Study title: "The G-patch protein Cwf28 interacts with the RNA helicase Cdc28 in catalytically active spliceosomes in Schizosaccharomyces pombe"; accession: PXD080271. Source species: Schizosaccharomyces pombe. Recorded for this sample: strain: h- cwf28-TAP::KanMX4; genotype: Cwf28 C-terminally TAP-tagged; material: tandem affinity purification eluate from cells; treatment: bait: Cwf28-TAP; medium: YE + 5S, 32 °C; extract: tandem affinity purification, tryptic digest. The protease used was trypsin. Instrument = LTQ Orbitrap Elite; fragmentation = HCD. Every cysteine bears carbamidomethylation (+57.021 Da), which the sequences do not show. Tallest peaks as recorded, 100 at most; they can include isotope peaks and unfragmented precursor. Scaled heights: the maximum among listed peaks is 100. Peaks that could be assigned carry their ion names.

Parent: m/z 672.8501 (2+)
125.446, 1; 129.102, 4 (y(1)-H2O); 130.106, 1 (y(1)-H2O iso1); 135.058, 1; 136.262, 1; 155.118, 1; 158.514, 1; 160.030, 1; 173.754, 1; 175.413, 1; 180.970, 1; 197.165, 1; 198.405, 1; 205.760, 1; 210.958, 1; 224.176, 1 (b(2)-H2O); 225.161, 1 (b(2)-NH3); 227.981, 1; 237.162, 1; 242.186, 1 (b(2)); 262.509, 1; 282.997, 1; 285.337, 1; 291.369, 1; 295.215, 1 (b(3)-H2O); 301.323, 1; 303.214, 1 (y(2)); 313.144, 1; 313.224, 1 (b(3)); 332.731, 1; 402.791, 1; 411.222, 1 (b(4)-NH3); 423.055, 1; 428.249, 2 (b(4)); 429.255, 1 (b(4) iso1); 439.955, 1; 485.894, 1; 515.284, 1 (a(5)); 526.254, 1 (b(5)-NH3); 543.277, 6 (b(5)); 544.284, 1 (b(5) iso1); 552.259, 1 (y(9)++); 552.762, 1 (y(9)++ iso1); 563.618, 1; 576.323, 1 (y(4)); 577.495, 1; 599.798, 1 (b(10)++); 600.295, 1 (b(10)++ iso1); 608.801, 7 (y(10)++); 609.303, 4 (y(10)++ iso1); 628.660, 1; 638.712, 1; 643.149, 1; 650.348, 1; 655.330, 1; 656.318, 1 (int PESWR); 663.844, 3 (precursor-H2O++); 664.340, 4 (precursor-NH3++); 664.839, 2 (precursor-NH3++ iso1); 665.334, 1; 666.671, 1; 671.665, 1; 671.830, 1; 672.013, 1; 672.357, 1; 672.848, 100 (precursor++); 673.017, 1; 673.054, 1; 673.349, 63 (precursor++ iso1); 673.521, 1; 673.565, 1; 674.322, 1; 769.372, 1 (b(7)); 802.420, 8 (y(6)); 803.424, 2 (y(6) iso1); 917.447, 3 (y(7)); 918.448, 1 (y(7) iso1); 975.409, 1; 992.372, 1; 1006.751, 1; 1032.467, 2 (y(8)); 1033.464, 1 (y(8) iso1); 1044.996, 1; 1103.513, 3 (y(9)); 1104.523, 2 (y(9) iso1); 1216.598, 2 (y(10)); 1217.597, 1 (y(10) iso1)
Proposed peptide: KLADDPESWRK (confidence 99%)
Chemical formula: C59H93N17O19
Calculated mass: 1343.6834 Da
Mass error: +1.7 ppm
Share of listed intensity explained: 95%
Cleavages seen: 8 of 10
Stretches of unproven order: P6-E7, S8-W9